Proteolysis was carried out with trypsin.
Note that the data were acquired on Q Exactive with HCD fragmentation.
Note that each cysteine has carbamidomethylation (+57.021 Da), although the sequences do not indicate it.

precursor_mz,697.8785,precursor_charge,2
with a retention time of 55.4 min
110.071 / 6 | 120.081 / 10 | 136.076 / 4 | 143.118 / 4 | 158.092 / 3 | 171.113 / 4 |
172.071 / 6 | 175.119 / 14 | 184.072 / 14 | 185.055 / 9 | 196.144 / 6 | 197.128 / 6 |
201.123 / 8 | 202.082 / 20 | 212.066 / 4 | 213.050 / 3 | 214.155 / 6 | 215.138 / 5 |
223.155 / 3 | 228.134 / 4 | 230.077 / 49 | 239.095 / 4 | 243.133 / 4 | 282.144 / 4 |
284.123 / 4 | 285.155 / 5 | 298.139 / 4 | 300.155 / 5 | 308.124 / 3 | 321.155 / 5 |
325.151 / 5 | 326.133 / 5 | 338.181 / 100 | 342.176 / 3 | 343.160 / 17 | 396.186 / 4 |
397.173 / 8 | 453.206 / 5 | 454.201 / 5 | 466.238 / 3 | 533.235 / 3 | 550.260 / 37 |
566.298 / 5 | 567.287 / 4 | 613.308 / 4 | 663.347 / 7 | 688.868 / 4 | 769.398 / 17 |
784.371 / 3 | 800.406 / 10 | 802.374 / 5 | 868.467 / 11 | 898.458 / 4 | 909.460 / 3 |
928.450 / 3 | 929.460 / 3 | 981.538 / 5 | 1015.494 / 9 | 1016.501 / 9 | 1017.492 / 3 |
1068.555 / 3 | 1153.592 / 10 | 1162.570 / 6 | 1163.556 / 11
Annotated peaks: 120.081: imm(F), 136.076: imm(Y), 158.092: y1-NH3+, 175.119: y1+, 214.155: a2+, 282.144: b3-NH3+, 396.186: b4-H2O+, 397.173: b4-NH3+, 688.868: prec-H2O++, 769.398: y6+, 868.467: y7+, 981.538: y8+, 1153.592: y10+
Interpretation: QLGDIVGFNYLR
Conf.: probable
PTMs: none | Elemental formula: C64H99N17O18 | Explained intensity: 18% | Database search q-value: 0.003 | Residues the ladder does not order: Q1-L2, G3-D4, G7-L11